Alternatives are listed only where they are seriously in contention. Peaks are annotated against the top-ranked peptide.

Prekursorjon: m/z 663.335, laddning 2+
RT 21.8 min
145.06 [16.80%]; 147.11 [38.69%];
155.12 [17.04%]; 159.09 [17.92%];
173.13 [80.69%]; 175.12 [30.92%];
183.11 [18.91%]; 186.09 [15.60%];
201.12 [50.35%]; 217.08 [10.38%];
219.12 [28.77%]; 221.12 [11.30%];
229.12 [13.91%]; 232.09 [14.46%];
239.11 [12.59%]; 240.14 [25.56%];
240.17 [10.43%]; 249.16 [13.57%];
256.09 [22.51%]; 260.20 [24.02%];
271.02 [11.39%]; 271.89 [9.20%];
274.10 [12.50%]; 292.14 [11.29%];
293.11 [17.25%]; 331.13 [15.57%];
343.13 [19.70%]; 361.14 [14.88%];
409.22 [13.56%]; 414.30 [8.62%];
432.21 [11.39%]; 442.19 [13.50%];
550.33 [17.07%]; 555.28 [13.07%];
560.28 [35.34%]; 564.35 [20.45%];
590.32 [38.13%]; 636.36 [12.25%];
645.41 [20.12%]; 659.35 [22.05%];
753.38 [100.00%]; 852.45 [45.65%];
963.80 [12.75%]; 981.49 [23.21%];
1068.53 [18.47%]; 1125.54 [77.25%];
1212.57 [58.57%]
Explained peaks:
y6: 753.38
a2: 173.13
y10: 1125.54
y11: 1212.57
b2: 201.12
y7: 852.45
y1: 147.11
y5: 590.32
b3-H2O: 240.14
y2: 260.20
y8: 981.49
internal GSE-H2O: 256.09
b2-H2O: 183.11
y9: 1068.53
internal SG: 145.06
internal SNE: 331.13
internal SGS: 232.09
internal EV: 229.12
b6-H2O: 555.28
internal GSE: 274.10
internal SE: 217.08
Assignment: LSGSEVYSNEIK (99%)
Molecular formula: C57H92N14O22
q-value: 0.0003
Precursor neutral mass: 1324.655 Da

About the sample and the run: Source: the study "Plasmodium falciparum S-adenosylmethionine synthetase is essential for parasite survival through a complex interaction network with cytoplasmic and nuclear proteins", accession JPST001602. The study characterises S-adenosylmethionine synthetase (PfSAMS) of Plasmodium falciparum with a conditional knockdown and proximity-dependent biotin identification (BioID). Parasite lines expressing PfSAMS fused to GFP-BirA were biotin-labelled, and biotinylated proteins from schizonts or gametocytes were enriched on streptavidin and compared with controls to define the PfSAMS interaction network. Sample conditions: organism: Plasmodium falciparum; strain: NF54; extract: streptavidin pull-down of biotinylated proteins; method: nanoLC-MS/MS Orbitrap Exploris 480 DDA positive mode. Protease used: trypsin. MS2 fragmentation method: HCD.